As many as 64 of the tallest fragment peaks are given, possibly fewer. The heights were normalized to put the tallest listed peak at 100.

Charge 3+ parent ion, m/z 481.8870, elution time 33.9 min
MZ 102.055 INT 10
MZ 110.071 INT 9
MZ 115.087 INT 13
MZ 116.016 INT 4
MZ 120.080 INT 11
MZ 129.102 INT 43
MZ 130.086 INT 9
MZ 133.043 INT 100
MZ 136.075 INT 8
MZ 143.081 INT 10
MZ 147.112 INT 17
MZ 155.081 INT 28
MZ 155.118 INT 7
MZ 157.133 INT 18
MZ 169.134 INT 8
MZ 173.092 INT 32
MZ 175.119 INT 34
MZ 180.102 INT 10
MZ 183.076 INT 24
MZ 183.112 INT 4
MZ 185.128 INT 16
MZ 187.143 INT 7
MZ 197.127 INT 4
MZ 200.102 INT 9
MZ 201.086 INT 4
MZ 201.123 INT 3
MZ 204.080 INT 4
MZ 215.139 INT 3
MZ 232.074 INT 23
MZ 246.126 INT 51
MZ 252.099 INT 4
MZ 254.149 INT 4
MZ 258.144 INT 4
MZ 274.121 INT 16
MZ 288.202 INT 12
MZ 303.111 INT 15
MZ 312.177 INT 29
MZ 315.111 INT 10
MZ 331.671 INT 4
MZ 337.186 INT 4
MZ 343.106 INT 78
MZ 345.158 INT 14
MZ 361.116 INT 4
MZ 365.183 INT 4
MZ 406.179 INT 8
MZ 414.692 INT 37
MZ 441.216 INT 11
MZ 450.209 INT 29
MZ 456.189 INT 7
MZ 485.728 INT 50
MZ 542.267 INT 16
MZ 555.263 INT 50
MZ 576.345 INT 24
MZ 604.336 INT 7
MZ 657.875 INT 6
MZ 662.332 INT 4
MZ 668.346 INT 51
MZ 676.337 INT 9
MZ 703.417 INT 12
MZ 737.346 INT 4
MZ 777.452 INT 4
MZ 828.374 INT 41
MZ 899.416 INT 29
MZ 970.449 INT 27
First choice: EAC(cam)LAAC(cam)LNEHR (confidence 99%)
Mods: carbamidomethylation on C3 and carbamidomethylation on C7; Formula: C57H94N20O20S2; Calculated mass: 1442.6395 Da; Error: -0.2 ppm; Explained intensity: 75%; Backbone bonds with an ion: 10 of 11; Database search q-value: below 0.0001; Observed mass: 1442.639 Da
Assignments: {"102.06": "a1", "110.07": "imm. H", "115.09": "int AA-CO", "133.04": "imm. C(cam)", "143.08": "int AA", "157.13": "int LA-CO", "173.09": "a2", "175.12": "y1", "183.08": "b2-H2O", "185.13": "int LA", "201.09": "b2", "204.08": "int AC(cam)-CO", "232.07": "int AC(cam)", "246.13": "int C(cam)L-CO", "274.12": "int C(cam)L", "303.11": "int AAC(cam)", "312.18": "y2", "343.11": "b3-H2O", "345.16": "int AC(cam)L", "361.12": "b3", "406.18": "y6-NH3++", "414.69": "y6++", "441.22": "y3", "450.21": "y7++", "456.19": "b4-H2O", "485.73": "y8++", "542.27": "y9++", "555.26": "y4", "668.35": "y5", "828.37": "y6", "899.42": "y7", "970.45": "y8"}

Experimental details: Taxon: Nasonia vitripennis. The proteins had been digested by trypsin. The peptides were measured on Q Exactive HF.